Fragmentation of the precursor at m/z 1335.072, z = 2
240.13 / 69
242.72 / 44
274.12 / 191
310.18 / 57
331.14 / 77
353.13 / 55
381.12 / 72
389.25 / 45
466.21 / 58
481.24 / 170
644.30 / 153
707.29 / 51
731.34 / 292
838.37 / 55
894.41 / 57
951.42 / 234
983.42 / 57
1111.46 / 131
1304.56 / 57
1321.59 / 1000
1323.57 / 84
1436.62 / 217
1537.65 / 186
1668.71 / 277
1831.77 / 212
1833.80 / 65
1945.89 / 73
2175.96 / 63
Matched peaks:
- 310.18: y2 +YK
- 481.24: y4 +GN
- 644.30: y5 +Y
- 731.34: y6 +S
- 894.41: y7 +Y
- 951.42: y8 +G
- 1111.46: y9 +C[Carbamidomethyl]
- 1321.59: y11 +PL
- 1436.62: y12 +D
- 1537.65: y13 +T
- 1668.71: y14 +M
- 1831.77: y15 +Y
- 2175.96: y19
- 274.12: b2 +LC[Carbamidomethyl]
- 331.14: b3 +G
- 838.37: b8
- 1304.56: y11-NH3
- 707.29: b7-H2O
- 983.42: b9-H2O
- 381.12: internal-C[Carbamidomethyl]GY
First choice: LC[Carbamidomethyl]GYSGSLYMTDPLC[Carbamidomethyl]GYSYGNYK
Assignment confidence: 99%
Modified residues: carbamidomethylation on C2 and carbamidomethylation on C15
Bond coverage: 15 of 22
Protein match: Lipoprotein (MXAN_2660, Q1D8Z4)
Neutral mass: 2668.129 Da

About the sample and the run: The sample derives from Myxococcus xanthus DK 1622. The sample: strain: DK1622 derivative. The enzyme used for digestion was trypsin. The instrument was Q Exactive.